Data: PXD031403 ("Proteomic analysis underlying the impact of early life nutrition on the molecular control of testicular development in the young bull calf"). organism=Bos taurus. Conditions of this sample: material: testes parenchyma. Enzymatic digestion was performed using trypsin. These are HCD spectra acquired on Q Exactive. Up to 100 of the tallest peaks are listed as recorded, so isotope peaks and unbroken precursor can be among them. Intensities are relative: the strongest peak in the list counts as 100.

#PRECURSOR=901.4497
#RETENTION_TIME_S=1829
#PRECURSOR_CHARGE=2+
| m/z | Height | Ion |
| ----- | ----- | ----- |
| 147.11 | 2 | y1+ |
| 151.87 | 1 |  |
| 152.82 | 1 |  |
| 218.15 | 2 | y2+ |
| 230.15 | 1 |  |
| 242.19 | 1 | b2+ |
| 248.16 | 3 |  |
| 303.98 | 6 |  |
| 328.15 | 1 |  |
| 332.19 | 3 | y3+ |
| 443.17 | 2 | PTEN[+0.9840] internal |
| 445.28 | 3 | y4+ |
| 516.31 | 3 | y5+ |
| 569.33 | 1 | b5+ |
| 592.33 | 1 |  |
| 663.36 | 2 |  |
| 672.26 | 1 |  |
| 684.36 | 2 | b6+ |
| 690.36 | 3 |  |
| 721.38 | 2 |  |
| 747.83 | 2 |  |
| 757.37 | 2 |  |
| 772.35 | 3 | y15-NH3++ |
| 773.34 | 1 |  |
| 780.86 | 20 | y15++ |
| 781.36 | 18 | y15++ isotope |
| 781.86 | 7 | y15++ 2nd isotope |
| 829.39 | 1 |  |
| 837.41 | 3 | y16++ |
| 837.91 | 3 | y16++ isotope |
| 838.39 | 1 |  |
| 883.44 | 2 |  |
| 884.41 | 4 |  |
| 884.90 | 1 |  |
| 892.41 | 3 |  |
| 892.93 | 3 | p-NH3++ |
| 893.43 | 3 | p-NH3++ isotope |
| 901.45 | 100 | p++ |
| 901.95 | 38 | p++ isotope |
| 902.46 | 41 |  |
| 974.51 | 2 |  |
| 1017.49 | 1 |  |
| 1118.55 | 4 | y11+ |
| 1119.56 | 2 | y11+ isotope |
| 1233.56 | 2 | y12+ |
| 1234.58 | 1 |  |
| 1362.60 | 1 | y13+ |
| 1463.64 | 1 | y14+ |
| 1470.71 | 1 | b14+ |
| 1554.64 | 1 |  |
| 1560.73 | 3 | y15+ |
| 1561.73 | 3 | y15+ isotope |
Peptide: KLPTEN[+0.9840]GSNNTEALNAK - almost certain, 99%
Modified residues: deamidation on N6 | Calculated mass: 1800.8854 Da | Mass error: -0.3 ppm | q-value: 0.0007 | From protein: Myosin light chain kinase, smooth muscle (MYLK, Q28824) | Position in protein: 68-84 | Protein's organism: Bos taurus | Observed mass: 1800.885 Da